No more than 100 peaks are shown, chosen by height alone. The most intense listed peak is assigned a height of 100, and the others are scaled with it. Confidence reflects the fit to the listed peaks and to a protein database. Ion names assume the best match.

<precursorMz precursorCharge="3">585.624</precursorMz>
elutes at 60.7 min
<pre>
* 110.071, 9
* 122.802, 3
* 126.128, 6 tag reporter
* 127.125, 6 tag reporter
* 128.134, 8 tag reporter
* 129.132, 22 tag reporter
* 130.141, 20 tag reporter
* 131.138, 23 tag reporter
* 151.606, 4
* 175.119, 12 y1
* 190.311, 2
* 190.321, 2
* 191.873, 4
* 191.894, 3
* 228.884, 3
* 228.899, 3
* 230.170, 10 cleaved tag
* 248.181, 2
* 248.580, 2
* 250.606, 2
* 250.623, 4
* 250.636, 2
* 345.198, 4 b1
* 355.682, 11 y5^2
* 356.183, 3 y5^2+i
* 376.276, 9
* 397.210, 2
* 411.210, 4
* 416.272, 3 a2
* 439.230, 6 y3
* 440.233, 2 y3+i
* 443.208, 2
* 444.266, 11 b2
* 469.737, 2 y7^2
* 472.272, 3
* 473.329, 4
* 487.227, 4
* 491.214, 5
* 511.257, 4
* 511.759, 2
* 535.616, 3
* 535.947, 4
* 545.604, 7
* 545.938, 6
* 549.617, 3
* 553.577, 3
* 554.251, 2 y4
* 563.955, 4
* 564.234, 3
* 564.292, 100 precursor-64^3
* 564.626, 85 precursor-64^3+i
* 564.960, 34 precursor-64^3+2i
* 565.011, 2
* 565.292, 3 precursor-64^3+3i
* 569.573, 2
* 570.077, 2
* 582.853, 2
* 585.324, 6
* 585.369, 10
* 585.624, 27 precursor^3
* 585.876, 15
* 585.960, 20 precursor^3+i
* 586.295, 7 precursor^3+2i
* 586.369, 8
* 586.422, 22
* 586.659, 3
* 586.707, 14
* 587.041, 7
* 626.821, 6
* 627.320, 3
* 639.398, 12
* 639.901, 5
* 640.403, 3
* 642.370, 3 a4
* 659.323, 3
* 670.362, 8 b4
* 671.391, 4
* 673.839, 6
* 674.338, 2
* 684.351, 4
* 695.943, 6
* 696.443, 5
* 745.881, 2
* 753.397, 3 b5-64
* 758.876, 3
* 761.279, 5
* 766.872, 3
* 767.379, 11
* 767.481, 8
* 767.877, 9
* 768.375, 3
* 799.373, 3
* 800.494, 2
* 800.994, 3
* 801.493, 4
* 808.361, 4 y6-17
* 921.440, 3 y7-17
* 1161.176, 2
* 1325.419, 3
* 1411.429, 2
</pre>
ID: [TMT6plex]-DVPEM[Oxidation]IDRDYTR
ID confidence: secure, 99%
Calculated monoisotopic mass: 1753.8508 Da; Matched intensity: 58%; Taxon: Lacticaseibacillus rhamnosus; Measured neutral mass: 1753.850 Da; Order not shown by the fragments: P3-E4, I6-D7, Y10-T11

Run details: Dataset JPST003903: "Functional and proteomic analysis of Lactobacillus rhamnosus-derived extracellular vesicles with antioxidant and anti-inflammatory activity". The sample material stems from Lacticaseibacillus rhamnosus. Conditions of this sample: strain: BS-Pro-8 (KCTC 15876BP); material: bacterial vesicles (extracellular vesicles and cell-derived vesicles, pooled); method: TMT 6-plex, nano-LC C18, Orbitrap Exploris 480; tmt channels: extracellular vesicles and cell-derived vesicles. Proteolysis: trypsin. Precursors were fragmented using HCD.